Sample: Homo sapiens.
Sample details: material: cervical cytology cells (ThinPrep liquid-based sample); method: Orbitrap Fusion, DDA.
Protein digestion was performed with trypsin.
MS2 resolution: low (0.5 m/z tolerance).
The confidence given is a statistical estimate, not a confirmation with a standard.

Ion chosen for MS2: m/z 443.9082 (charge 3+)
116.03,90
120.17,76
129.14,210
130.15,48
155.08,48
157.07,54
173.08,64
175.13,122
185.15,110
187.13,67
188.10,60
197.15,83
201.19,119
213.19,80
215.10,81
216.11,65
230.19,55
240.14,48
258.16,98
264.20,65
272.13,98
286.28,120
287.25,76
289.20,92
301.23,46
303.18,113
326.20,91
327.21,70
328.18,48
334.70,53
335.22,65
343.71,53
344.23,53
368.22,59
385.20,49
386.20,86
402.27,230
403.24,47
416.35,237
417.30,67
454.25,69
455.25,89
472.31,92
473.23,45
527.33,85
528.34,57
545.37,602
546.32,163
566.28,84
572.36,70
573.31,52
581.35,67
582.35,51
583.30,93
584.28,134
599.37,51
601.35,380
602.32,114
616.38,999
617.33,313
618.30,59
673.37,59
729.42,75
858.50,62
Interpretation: NTKQEIAE[Methyl]INR, 0.90
Molecular formula: C55H96N18O20
Share of listed intensity explained: 56%
Bonds covered: 8 of 10
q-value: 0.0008
Residues whose order the peaks leave open: N1-K3
Fragment matches: y1 (175.13); y2 (289.20); y3 (402.27); y4 (545.37); y5 (616.38); y6 (729.42); y7 (858.50); b3 (344.23); b4 (472.31); b5 (601.35); b5++ (301.23); y2-NH3 (272.13); y4-H2O (527.33); b3-H2O (326.20); b4-H2O (454.25); b4-NH3 (455.25); b5-H2O (583.30); b5-NH3 (584.28); y3 iso1 (403.24); y4 iso1 (546.32); b5 iso1 (602.32); y5 iso1 (617.33)